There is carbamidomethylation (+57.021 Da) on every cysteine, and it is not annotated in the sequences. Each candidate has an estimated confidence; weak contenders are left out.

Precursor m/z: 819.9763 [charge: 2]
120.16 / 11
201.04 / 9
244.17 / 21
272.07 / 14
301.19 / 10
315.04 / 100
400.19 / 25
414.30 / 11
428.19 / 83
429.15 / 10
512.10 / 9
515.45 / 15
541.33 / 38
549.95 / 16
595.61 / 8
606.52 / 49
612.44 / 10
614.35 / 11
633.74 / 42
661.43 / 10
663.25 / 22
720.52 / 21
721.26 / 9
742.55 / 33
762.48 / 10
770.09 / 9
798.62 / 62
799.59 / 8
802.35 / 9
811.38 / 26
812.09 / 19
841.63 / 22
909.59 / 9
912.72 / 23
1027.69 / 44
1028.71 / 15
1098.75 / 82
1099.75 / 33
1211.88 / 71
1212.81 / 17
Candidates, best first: {"(+43.01)-GVDILADAVKVTLGPK": "90%"}
Mods: carbamylation on the N-terminus | Chemical formula: C73H127N19O23 | Precursor mass error: +1.7 ppm | Bond coverage: 14 of 15 | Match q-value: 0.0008 | Observed mass: 1637.938 Da
Identified fragments:
* 244.17 = y2
* 301.19 = y3
* 315.04 = b3
* 400.19 = a4
* 414.30 = y4
* 428.19 = b4
* 429.15 = b4 iso1
* 515.45 = y5
* 541.33 = b5
* 549.95 = y11²⁺
* 606.52 = y12²⁺
* 612.44 = b6
* 614.35 = y6
* 663.25 = y13²⁺
* 720.52 = y14²⁺
* 742.55 = y7
* 770.09 = y15²⁺
* 798.62 = b8
* 799.59 = b8 iso1
* 811.38 = p-H2O²⁺
* 841.63 = y8
* 912.72 = y9
* 1027.69 = y10
* 1028.71 = y10 iso1
* 1098.75 = y11
* 1099.75 = y11 iso1
* 1211.88 = y12
* 1212.81 = y12 iso1

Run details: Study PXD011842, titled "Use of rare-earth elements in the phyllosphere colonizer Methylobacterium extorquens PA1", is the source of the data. Biological source: Methylorubrum extorquens PA1. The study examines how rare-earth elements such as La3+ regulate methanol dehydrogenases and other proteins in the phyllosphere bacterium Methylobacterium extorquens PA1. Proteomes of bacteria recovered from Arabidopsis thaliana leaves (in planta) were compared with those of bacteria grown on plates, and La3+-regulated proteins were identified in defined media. Sample details: strain: PA1; material: bacterial cells. The digesting enzyme was trypsin. Fragment spectra were generated by HCD and measured on Orbitrap Fusion. Fragment masses are of low resolution, good to about 0.5 m/z.